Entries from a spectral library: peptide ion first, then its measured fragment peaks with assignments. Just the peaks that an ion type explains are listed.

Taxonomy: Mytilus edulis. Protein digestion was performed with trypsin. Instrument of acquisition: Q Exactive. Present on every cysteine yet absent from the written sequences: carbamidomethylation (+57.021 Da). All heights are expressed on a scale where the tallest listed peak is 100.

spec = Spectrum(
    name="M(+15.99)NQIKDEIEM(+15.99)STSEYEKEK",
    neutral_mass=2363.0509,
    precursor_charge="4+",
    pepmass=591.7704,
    peakList=[(198.087, 15, "b2-CH4SO"), (258.144, 39, "y2-H2O"), (262.085, 24, "b2"), (276.155, 23, "y2"), (326.144, 16, "b3-CH4SO"), (390.143, 39, "b3"), (404.249, 38, "y3"), (486.254, 16, "int. IKDE"), (503.226, 19, "b4"), (533.296, 34, "y4"), (550.247, 22, "int. EYEK"), (550.758, 24, "y9++"), (679.786, 20, "y11-H2O++"), (696.355, 84, "y5"), (807.391, 18, "y6-H2O"), (825.394, 37, "y6"), (875.384, 40, "b7"), (912.428, 100, "y7"), (1013.480, 27, "y8"), (1100.509, 43, "y9")]
)
Confidence: near certain, 99%

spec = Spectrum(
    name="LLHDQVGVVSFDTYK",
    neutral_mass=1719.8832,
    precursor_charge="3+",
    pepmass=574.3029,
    peakList=[(120.080, 50, "immonium F"), (129.102, 42, "y1-H2O"), (130.086, 19, "y1-NH3"), (136.075, 62, "immonium Y"), (147.113, 24, "y1"), (199.180, 10, "a2"), (207.112, 23, "int. SF-CO"), (217.080, 6, "int. DT"), (235.107, 16, "int. SF"), (253.092, 19, "int. HD"), (263.100, 10, "int. FD"), (310.176, 25, "y2"), (350.132, 14, "int. SFD"), (364.233, 15, "b3"), (381.150, 11, "int. HDQ"), (411.221, 24, "y3"), (451.181, 12, "int. SFDT"), (479.259, 20, "b4"), (508.239, 10, "y4-H2O"), (526.249, 22, "y4"), (579.321, 6, "a5"), (607.323, 27, "b5"), (673.317, 29, "y5"), (706.390, 19, "b6"), (735.409, 14, "a7"), (742.341, 6, "y6-H2O"), (746.374, 6, "b7-NH3"), (760.347, 100, "y6"), (763.408, 72, "b7"), (859.419, 40, "y7"), (862.474, 37, "b8"), (958.479, 11, "y8")]
)
Confidence: near certain, 99%

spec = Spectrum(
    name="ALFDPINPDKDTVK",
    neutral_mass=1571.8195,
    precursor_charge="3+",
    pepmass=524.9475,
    peakList=[(120.080, 84, "immonium F"), (129.102, 36, "y1-H2O"), (130.086, 13, "y1-NH3"), (147.112, 17, "y1"), (157.133, 98, "a2"), (183.148, 56, "int. PI-CO"), (185.092, 12, "int. DP-CO"), (185.128, 27, "b2"), (211.143, 27, "int. PI"), (213.086, 13, "int. DP"), (235.107, 15, "int. FD-CO"), (263.102, 13, "int. FD"), (325.186, 31, "int. PIN"), (341.182, 8, "int. PDK"), (347.227, 11, "y3"), (360.155, 12, "int. FDP"), (401.718, 12, "y7++"), (456.206, 9, "int. PDKD"), (458.739, 12, "y8++"), (462.256, 12, "y4"), (563.807, 47, "y10++"), (590.348, 24, "y5"), (621.320, 12, "y11++"), (656.324, 19, "int. PDKDTV"), (705.375, 10, "y6"), (784.418, 9, "y7-H2O"), (802.427, 100, "y7"), (916.470, 66, "y8"), (1029.553, 16, "y9"), (1126.611, 15, "y10")]
)
Confidence: near certain, 99%

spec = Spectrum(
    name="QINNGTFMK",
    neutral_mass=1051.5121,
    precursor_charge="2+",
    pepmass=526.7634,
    peakList=[(74.060, 9, "immonium T"), (84.045, 41, "immonium Q-NH3"), (84.081, 67, "immonium K-NH3"), (86.097, 100, "immonium L/I"), (87.055, 24, "immonium N"), (101.071, 16, "a1"), (104.053, 23, "immonium M"), (120.081, 37, "immonium F"), (129.102, 70, "y1-H2O"), (130.086, 42, "y1-NH3"), (147.112, 63, "y1"), (214.154, 46, "a2"), (224.140, 12, "b2-H2O"), (225.122, 10, "b2-NH3"), (229.092, 8, "int. NN"), (278.152, 32, "y2"), (338.181, 6, "b3-H2O"), (339.166, 8, "b3-NH3"), (425.220, 21, "y3"), (509.245, 11, "b5-H2O"), (517.755, 17, "prec-H2O++"), (583.292, 20, "y5"), (610.290, 16, "b6-H2O"), (680.304, 6, "y6-NH3"), (697.334, 11, "y6"), (757.359, 16, "b7-H2O"), (794.345, 19, "y7-NH3"), (811.374, 36, "y7")]
)
Confidence: near certain, 99%

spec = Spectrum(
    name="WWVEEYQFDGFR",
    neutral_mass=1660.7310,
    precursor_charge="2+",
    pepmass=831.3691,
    peakList=[(120.081, 86, "immonium F"), (136.075, 31, "immonium Y"), (159.091, 44, "immonium W"), (175.118, 9, "y1"), (201.123, 16, "int. VE-CO"), (229.118, 11, "int. VE"), (345.170, 46, "a2"), (373.164, 16, "b2"), (379.209, 85, "y3"), (769.357, 16, "y6"), (932.427, 18, "y7"), (1061.472, 36, "y8"), (1190.521, 84, "y9"), (1289.569, 100, "y10")]
)
Confidence: near certain, 99%

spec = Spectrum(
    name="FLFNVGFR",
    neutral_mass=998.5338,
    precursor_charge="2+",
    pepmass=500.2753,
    peakList=[(72.081, 9, "immonium V"), (86.097, 45, "immonium L/I"), (112.087, 1, "immonium R-NH3"), (120.081, 100, "immonium F"), (158.092, 4, "y1-NH3"), (175.118, 11, "y1"), (186.124, 2, "int. NV-CO"), (214.118, 1, "int. NV"), (233.164, 44, "a2"), (261.159, 14, "b2"), (262.119, 10, "int. FN"), (305.161, 1, "y2-NH3"), (322.189, 2, "y2"), (362.181, 5, "y3-NH3"), (375.205, 1, "int. LFN"), (379.208, 11, "y3"), (461.251, 2, "y4-NH3"), (478.276, 7, "y4"), (575.293, 2, "y5-NH3"), (592.318, 24, "y5"), (722.356, 5, "y6-NH3"), (739.386, 55, "y6"), (852.471, 6, "y7")]
)
Confidence: near certain, 99%